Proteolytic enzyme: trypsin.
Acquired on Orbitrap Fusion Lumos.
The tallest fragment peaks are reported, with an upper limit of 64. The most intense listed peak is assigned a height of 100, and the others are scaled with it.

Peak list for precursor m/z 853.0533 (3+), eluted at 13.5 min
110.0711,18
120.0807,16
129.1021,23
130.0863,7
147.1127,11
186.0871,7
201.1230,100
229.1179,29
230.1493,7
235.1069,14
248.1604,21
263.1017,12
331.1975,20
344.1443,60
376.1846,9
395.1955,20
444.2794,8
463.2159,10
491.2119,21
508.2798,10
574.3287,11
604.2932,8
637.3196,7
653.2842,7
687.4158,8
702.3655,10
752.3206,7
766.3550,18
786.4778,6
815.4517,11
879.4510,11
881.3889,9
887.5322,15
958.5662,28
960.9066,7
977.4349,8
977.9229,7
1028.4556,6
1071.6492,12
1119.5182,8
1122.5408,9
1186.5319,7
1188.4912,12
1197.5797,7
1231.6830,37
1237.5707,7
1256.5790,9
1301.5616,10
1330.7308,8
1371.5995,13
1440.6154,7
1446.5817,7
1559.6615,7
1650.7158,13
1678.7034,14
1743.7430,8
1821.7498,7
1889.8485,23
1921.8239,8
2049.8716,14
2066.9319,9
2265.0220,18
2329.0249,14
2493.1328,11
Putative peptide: DIDFLKEEEHDC[Carbamidomethyl]FLEEIM[Oxidation]TK [99%]
Elemental formula: C111H169N25O40S2 | Monoisotopic mass: 2556.1400 Da | Share of listed intensity explained: 73% | Bond coverage: 14 of 19 | Neutral mass: 2556.138 Da | Residues whose order the peaks leave open: D1-I2, K6-E9, C12-F13
Fragment annotation:
110.0711,18 immonium H
120.0807,16 immonium F
129.1021,23 y1-H2O
130.0863,7 y1-NH3
147.1127,11 y1
186.0871,7 ?
201.1230,100 a2
229.1179,29 b2
230.1493,7 y2-H2O
235.1069,14 int. DF-CO
248.1604,21 y2
263.1017,12 int. DF
331.1975,20 y3-CH4SO
344.1443,60 b3
376.1846,9 int. IDF
395.1955,20 y3
444.2794,8 y4-CH4SO
463.2159,10 a4
491.2119,21 b4
508.2798,10 y4
574.3287,11 ?
604.2932,8 b5
637.3196,7 y5
653.2842,7 ?
687.4158,8 ?
702.3655,10 y6-CH4SO
752.3206,7 ?
766.3550,18 y6
786.4778,6 ?
815.4517,11 y7-CH4SO
879.4510,11 y7
881.3889,9 ?
887.5322,15 ?
958.5662,28 ?
960.9066,7 b15(2+)
977.4349,8 y15(2+)
977.9229,7 ?
1028.4556,6 ?
1071.6492,12 ?
1119.5182,8 b9
1122.5408,9 y9-CH4SO
1186.5319,7 y9
1188.4912,12 ?
1197.5797,7 ?
1231.6830,37 ?
1237.5707,7 y10-CH4SO
1256.5790,9 b10
1301.5616,10 y10
1330.7308,8 ?
1371.5995,13 b11
1440.6154,7 ?
1446.5817,7 ?
1559.6615,7 ?
1650.7158,13 a13
1678.7034,14 b13
1743.7430,8 ?
1821.7498,7 ?
1889.8485,23 y15-CH4SO
1921.8239,8 ?
2049.8716,14 b16
2066.9319,9 y16
2265.0220,18 y18-CH4SO
2329.0249,14 y18
2493.1328,11 ?